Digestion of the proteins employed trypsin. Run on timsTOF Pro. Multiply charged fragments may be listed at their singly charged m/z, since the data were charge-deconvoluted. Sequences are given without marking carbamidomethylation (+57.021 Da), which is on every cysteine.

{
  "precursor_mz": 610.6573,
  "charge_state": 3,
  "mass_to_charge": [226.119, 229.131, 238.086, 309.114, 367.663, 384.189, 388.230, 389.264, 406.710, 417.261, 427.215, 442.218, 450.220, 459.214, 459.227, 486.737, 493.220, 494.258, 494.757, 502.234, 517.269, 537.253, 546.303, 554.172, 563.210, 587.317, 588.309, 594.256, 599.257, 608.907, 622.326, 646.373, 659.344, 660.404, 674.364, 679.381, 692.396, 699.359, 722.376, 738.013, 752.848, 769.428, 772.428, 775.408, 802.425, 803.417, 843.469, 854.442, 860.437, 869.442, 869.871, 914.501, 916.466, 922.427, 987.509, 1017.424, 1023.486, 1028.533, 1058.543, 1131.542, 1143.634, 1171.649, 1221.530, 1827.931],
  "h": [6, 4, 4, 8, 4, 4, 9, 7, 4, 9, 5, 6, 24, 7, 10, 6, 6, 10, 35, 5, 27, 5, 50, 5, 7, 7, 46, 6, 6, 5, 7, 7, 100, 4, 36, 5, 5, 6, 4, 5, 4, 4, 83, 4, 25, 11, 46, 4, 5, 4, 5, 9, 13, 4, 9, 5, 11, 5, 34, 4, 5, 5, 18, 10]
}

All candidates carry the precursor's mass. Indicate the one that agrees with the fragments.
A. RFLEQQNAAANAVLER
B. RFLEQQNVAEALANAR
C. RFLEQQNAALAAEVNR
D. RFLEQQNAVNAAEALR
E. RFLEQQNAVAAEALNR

Candidate C.

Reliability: high, 99%
What each peak is: 388.230 -> y3, 517.269 -> y4, 588.309 -> y5, 659.344 -> y6, 772.428 -> y7, 843.469 -> y8, 914.501 -> y9, 1028.533 -> y10, 417.261 -> b3, 546.303 -> b4, 674.364 -> b5, 802.425 -> b6, 916.466 -> b7, 987.509 -> b8, 494.258 -> b8++, 1058.543 -> b9, 450.220 -> b7-NH3++, 389.264 -> a3